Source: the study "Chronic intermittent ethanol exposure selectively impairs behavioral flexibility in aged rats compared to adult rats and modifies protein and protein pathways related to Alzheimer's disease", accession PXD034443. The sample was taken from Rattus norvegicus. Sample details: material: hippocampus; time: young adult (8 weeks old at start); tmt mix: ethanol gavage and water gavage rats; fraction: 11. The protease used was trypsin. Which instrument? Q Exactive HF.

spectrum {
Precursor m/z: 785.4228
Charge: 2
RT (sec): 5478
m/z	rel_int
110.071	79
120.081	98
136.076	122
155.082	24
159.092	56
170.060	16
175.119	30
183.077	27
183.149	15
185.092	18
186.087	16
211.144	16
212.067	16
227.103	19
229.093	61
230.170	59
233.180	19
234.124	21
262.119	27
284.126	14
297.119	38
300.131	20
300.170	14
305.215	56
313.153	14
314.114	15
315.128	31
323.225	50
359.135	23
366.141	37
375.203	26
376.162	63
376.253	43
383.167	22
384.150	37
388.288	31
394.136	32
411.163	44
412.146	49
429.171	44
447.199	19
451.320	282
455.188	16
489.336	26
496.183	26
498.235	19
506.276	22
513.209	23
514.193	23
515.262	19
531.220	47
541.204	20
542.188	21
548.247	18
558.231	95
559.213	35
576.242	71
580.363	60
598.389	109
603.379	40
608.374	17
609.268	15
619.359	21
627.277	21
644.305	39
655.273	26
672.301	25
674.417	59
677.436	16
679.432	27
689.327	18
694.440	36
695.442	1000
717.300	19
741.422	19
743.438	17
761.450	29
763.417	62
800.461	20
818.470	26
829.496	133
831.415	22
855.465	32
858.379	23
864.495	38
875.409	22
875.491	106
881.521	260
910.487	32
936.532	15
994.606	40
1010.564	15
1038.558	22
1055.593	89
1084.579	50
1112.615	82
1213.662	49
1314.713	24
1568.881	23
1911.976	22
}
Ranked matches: {"EANNFLWPFK[TMTpro]": "99%"}
Error: -0.1 ppm
Share of listed intensity explained: 55%
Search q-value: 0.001
Explained peaks:
120.081: Imm-F
159.092: Imm-W
183.077: b2-H2O+
186.087: internal AN
229.093: internal NN
234.124: internal NF-CO
262.119: internal NF
297.119: b3-H2O+
300.131: internal ANN
300.170: internal LW
305.215: cleaved tag
315.128: b3+
375.203: internal NFL
376.162: internal NNF
411.163: b4-H2O+
412.146: b4-NH3+
429.171: b4+
447.199: internal ANNF
451.320: y1+
548.247: a5+
558.231: b5-H2O+
559.213: b5-NH3+
576.242: b5+
598.389: y2+
672.301: b6-NH3+
677.436: y3-H2O+
689.327: b6+
695.442: y3+
858.379: b7-NH3+
864.495: y4-NH3+
875.409: b7+
881.521: y4+
994.606: y5+